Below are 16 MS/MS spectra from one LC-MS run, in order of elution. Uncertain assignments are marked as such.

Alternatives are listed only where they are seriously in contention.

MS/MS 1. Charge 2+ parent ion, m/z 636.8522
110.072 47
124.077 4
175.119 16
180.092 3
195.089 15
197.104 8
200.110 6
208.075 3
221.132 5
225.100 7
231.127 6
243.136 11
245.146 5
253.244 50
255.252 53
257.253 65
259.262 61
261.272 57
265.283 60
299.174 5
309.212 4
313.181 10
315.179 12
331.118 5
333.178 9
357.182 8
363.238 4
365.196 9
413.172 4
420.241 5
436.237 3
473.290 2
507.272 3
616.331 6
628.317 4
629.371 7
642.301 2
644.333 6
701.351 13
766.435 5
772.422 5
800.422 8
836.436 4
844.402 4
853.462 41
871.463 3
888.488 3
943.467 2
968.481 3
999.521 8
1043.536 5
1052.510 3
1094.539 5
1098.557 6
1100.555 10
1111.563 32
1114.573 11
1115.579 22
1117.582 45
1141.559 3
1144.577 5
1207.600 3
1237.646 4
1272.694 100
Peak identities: 110.07 (imm. H), 175.12 (y1+), 420.24 (b1+), 436.24 (b6++), 473.29 (y4+), 507.27 (b2+), 616.33 (a3+), 629.37 (y6+), 644.33 (b3+), 701.35 (b4+), 766.44 (y7+), 772.42 (a5+), 800.42 (b5+), 836.44 (y8-NH3+), 853.46 (y8+), 871.46 (b6+), 999.52 (b7+), 1272.69 (prec+)
Top candidate: (+304.21)-DSHGVAQVR (near certain)
Formula: C47[13C]7H90N16[15N]2O17
Share of listed intensity explained: 30%
Measured neutral mass: 1271.690 Da

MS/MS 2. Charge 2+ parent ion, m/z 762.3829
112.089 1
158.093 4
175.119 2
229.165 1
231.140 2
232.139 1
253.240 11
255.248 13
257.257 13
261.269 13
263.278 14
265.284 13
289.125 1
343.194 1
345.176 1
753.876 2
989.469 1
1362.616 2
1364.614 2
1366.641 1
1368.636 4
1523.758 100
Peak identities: 158.09 (y1-NH3+), 175.12 (y1+), 232.14 (y2+), 753.88 (prec-NH3++), 989.47 (y11+), 1523.76 (prec+)
Top candidate: (+304.21)-ETAGTSGSAPEGR (very likely)
Formula: C55[13C]7H103N17[15N]2O25
Share of listed intensity explained: 54%
Measured neutral mass: 1522.751 Da

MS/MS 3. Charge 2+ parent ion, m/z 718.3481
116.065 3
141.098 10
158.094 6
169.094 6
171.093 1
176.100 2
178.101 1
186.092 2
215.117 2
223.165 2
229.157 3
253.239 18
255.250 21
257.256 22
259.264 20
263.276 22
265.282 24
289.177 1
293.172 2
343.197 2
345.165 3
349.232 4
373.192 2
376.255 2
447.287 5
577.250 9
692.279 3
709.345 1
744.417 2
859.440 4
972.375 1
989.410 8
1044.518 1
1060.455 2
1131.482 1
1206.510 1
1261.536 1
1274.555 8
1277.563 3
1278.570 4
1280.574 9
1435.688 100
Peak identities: 158.09 (y1-NH3+), 215.12 (y2-NH3+), 376.26 (b1+), 447.29 (b2+), 577.25 (y5+), 692.28 (y6+), 709.35 (prec-H2O++), 744.42 (b5+), 859.44 (b6+), 972.38 (y9-NH3+), 989.41 (y9+), 1044.52 (b8+), 1060.46 (y10+), 1435.69 (prec+)
Top candidate: (+304.21)-AAPAEDQGC(+57.02)GR (very likely)
Formula: C51[13C]7H95N17[15N]2O21S
Share of listed intensity explained: 43%
Measured neutral mass: 1434.682 Da

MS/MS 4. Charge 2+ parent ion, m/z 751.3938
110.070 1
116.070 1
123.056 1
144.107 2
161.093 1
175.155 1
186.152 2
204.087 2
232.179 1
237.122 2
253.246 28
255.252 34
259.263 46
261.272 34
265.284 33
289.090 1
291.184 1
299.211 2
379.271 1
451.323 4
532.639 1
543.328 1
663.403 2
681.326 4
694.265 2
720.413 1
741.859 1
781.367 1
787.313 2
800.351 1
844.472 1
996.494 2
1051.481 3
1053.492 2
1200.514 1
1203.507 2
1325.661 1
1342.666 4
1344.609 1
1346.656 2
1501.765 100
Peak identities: 451.32 (y1+), 663.40 (y3+), 681.33 (b3+), 1051.48 (b7+)
Top candidate: (+304.21)-TC(+57.02)DTGPDK(+304.21) (very likely)
Formula: C50[13C]14H106N12[15N]4O22S
Share of listed intensity explained: 4%
Measured neutral mass: 1500.773 Da

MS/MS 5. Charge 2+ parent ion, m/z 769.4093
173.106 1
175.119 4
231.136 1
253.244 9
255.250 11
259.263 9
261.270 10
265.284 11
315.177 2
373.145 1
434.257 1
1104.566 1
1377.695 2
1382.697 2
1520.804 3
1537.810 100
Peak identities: 175.12 (y1+), 434.26 (b1+), 1104.57 (y11+), 1537.81 (prec+)
Top candidate: (+304.21)-ESQGEAASTVVR (toss-up)
Measured neutral mass: 1536.804 Da

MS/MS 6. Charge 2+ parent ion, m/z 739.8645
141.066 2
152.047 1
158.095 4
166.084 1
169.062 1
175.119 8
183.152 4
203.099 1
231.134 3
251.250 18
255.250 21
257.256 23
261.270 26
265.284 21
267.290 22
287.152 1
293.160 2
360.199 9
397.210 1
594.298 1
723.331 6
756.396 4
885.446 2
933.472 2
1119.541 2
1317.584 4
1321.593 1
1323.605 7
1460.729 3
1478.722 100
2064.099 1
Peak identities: 158.10 (y1-NH3+), 175.12 (y1+), 360.20 (y3+), 594.30 (b2+), 723.33 (b3+), 756.40 (y7+), 885.45 (y8+), 933.47 (b5+), 1119.54 (b7+), 1478.72 (prec+)
Top candidate: (+304.21)-C(+57.02)EEPLADGQR (very likely)
Formula: C54[13C]7H100N16[15N]2O22S
Share of listed intensity explained: 46%
Measured neutral mass: 1477.714 Da

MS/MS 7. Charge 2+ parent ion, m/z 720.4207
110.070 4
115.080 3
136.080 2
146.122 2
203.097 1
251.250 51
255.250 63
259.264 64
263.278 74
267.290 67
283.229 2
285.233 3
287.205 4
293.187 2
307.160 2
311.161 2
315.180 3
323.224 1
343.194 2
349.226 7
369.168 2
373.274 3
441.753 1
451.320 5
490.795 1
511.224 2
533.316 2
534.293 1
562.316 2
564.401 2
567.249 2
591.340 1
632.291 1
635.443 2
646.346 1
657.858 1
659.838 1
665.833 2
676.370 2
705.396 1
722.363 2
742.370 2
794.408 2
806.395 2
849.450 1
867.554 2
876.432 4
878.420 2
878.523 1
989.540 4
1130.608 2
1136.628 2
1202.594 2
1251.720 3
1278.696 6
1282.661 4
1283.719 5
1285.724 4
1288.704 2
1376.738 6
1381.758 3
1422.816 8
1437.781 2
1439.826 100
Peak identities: 451.32 (y1+), 562.32 (b2+), 564.40 (y2+), 635.44 (y3+), 676.37 (b3+), 876.43 (b5+), 878.52 (y5+), 989.54 (b6+), 1439.83 (prec+)
Top candidate: (+304.21)-QENEALK(+304.21) (very likely)
Formula: C50[13C]14H108N12[15N]4O20
Share of listed intensity explained: 22%
Measured neutral mass: 1438.827 Da

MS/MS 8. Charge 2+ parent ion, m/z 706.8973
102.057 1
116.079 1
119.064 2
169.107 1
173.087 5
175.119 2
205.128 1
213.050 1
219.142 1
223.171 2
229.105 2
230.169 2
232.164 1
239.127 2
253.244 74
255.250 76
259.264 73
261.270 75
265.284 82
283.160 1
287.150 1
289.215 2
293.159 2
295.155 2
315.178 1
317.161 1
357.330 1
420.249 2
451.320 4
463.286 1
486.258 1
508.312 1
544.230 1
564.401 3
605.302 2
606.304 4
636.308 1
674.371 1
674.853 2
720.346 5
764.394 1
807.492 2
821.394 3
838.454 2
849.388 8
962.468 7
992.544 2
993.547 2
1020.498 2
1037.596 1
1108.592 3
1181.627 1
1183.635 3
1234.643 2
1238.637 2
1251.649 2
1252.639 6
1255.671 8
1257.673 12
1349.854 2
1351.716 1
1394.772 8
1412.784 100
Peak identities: 420.25 (b1+), 451.32 (y1+), 463.29 (a2+), 564.40 (y2+), 606.30 (b3+), 720.35 (b4+), 807.49 (y4+), 821.39 (a5+), 849.39 (b5+), 962.47 (b6+), 993.55 (y6+), 1412.78 (prec+)
Top candidate: (+304.21)-DADNELK(+304.21) (very likely)
Formula: C48[13C]14H103N11[15N]4O21
Share of listed intensity explained: 22%
Measured neutral mass: 1411.780 Da

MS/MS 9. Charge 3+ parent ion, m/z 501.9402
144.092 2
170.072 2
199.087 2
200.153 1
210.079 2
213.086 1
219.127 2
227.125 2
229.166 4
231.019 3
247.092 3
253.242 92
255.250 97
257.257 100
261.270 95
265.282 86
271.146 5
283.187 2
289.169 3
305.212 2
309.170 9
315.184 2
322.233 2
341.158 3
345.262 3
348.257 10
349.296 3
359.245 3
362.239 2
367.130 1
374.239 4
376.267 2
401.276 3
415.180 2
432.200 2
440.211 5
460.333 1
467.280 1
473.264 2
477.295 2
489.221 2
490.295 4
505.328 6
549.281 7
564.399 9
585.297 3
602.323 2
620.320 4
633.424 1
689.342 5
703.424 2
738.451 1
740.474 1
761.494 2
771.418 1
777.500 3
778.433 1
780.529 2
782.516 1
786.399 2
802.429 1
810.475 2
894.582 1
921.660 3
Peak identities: 305.21 (whole tag), 359.25 (y3+), 362.24 (b1+), 473.26 (b2-NH3+), 490.30 (b2+), 585.30 (y5-NH3+), 602.32 (y5+), 786.40 (b5-NH3+), 802.43 (y7+)
Top candidate: (+304.21)-GQPDTVQDALR (likely)
Measured neutral mass: 1502.799 Da

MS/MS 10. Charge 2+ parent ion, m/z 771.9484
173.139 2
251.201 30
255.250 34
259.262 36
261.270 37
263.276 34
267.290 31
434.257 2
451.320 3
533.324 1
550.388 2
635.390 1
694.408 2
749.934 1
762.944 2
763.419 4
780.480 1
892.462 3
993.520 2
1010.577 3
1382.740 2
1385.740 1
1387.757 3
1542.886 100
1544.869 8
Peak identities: 434.26 (b1+), 451.32 (y1+), 533.32 (b2+), 550.39 (y2+), 762.94 (prec-H2O++), 763.42 (b4+), 780.48 (y4+), 892.46 (b5+), 993.52 (b6+), 1010.58 (y6+), 1542.89 (prec+)
Top candidate: (+304.21)-EVTEETVK(+304.21) (very likely)
Formula: C55[13C]14H117N11[15N]4O23
Share of listed intensity explained: 36%
Measured neutral mass: 1541.882 Da

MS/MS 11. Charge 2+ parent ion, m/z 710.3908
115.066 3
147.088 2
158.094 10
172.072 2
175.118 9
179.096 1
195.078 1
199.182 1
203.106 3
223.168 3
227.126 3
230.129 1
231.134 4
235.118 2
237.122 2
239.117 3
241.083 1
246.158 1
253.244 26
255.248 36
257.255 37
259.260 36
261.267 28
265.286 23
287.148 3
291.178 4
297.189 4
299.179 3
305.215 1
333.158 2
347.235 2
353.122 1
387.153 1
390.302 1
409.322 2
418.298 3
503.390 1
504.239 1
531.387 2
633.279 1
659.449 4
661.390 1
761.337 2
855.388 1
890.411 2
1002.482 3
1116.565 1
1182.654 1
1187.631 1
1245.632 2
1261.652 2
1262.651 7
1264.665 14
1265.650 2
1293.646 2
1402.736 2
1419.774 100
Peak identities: 158.09 (y1-NH3+), 175.12 (y1+), 246.16 (y2+), 305.22 (whole tag), 390.30 (a1+), 418.30 (b1+), 503.39 (a2+), 504.24 (y4+), 531.39 (b2+), 633.28 (y5+), 659.45 (b3+), 761.34 (y6+), 1002.48 (y8+), 1419.77 (prec+)
Top candidate: (+304.21)-LLQQEEEAR (very likely)
Formula: C54[13C]7H103N15[15N]2O21
Share of listed intensity explained: 33%
Measured neutral mass: 1418.767 Da

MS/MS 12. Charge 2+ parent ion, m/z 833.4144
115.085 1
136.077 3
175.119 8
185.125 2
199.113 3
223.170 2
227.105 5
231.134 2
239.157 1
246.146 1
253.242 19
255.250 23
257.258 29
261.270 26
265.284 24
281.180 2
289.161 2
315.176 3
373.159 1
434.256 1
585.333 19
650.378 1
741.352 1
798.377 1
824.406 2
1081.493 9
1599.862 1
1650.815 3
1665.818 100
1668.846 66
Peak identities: 175.12 (y1+), 434.26 (b1+), 585.33 (y5+), 741.35 (b3+), 798.38 (b4+), 824.41 (prec-H2O++), 1081.49 (b7+), 1665.82 (prec+)
Top candidate: (+304.21)-EFC(+57.02)GPADPEIAR (very likely)
Formula: C66[13C]7H113N17[15N]2O23S
Share of listed intensity explained: 39%
Measured neutral mass: 1664.814 Da

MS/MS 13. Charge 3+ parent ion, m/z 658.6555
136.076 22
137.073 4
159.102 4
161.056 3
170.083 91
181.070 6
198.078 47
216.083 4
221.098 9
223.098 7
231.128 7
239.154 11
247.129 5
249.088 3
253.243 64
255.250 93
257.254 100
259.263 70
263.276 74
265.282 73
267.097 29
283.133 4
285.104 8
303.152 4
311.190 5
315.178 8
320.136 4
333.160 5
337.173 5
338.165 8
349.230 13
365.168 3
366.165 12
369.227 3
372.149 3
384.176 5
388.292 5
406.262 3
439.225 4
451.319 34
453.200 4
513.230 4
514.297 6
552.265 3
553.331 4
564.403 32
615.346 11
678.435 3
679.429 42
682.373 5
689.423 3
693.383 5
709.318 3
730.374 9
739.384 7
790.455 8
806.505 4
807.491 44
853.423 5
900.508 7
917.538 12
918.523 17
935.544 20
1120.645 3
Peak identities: 136.08 (imm. Y), 406.26 (b1+), 514.30 (y4+), 552.27 (y9-H2O++), 553.33 (b2+), 615.35 (y5+), 682.37 (b3+), 730.37 (y6+)
Top candidate: (+304.21)-TFEGNNNYDTPELR (very likely)
Formula: C79[13C]7H129N21[15N]2O30
Share of listed intensity explained: 6%
Measured neutral mass: 1972.945 Da

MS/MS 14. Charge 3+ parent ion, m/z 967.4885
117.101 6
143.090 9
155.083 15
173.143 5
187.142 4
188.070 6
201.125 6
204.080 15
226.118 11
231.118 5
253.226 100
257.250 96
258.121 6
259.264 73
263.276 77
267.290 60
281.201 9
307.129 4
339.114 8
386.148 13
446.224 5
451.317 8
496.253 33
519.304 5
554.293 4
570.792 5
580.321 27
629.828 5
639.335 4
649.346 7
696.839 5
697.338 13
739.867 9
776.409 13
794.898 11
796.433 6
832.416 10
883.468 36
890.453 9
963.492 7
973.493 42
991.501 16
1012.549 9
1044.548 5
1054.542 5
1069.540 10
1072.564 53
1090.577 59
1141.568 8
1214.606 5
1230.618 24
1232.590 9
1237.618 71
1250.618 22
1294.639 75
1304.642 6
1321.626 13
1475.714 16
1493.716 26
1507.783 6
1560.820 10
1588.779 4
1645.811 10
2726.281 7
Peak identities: 155.08 (int. GP), 201.13 (int. TV), 226.12 (int. GPA), 451.32 (y1+), 519.30 (b2+), 570.79 (y8++), 776.41 (b4+), 796.43 (y4+), 883.47 (y5+), 890.45 (b5+), 973.49 (b6-H2O+), 991.50 (b6+), 1069.54 (y7+), 1072.56 (b7-H2O+), 1090.58 (b7+), 1232.59 (b8-H2O+), 1237.62 (y9+), 1250.62 (b8+), 1294.64 (y10+), 1321.63 (b9+), 1475.71 (b11-H2O+), 1493.72 (b11+), 1588.78 (b12-H2O+), 1645.81 (b13-H2O+)
Top candidate: (+304.21)-DVEQNTVC(+57.02)AATIGPAGESSEEK(+304.21) (near certain)
Formula: C108[13C]14H200N28[15N]4O46S
Share of listed intensity explained: 43%
Measured neutral mass: 2899.444 Da

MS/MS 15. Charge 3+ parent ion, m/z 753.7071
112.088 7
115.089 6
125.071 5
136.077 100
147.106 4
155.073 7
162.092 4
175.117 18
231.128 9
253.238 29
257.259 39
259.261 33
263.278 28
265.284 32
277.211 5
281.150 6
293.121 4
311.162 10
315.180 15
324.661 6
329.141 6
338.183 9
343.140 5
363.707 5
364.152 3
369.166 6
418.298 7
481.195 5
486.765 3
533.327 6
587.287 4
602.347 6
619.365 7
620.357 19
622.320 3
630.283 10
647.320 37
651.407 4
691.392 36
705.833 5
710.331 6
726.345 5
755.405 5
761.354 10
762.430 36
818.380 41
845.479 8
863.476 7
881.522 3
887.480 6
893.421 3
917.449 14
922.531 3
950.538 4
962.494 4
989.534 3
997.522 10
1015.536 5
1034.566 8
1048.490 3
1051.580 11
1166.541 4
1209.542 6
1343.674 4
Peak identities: 112.09 (imm. R-NH3), 136.08 (imm. Y), 175.12 (y1+), 338.18 (y2+), 418.30 (b1+), 481.20 (int. STYE), 533.33 (b2+), 602.35 (b3-H2O+), 620.36 (b3+), 691.39 (b4+), 762.43 (b5+), 845.48 (b6-H2O+), 863.48 (b6+), 1343.67 (b10+)
Top candidate: (+304.21)-IDSAATSTYEVGNPPNYR (near certain)
Formula: C92[13C]7H152N24[15N]2O34
Share of listed intensity explained: 35%
Measured neutral mass: 2258.099 Da

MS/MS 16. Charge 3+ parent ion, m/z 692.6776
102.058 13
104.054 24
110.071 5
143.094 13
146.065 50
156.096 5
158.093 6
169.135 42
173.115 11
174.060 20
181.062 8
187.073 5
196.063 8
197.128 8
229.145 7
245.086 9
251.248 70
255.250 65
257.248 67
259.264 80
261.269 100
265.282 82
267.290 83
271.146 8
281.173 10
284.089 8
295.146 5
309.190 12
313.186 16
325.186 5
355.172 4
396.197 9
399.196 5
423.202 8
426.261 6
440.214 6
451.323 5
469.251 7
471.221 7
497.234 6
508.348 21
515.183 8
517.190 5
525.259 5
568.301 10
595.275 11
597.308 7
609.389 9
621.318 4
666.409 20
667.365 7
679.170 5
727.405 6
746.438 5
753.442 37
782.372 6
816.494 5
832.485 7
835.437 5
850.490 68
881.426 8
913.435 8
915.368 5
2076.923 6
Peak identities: 104.05 (imm. M), 146.07 (a1+), 174.06 (b1+), 313.19 (int. VAAA), 325.19 (int. PVQ), 440.21 (int. DPVQ), 451.32 (y1+), 497.23 (int. PVQDG), 508.35 (y2+), 515.18 (b4+), 609.39 (y3+), 666.41 (y4+), 753.44 (y5+), 832.49 (y6-H2O+), 850.49 (y6+)
Top candidate: (+42.01)-MEDPVQDGVAAAPSGTGK(+304.21) (very likely)
Formula: C81[13C]7H143N21[15N]2O32S
Share of listed intensity explained: 26%
Measured neutral mass: 2075.011 Da

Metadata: Source organism: Cricetulus griseus. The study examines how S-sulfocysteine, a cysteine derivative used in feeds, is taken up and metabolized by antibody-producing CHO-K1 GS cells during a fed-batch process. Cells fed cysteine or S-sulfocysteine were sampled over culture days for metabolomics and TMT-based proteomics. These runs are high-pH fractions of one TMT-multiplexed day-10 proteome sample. Proteins were cut into peptides with trypsin. MS/MS acquired on timsTOF Pro.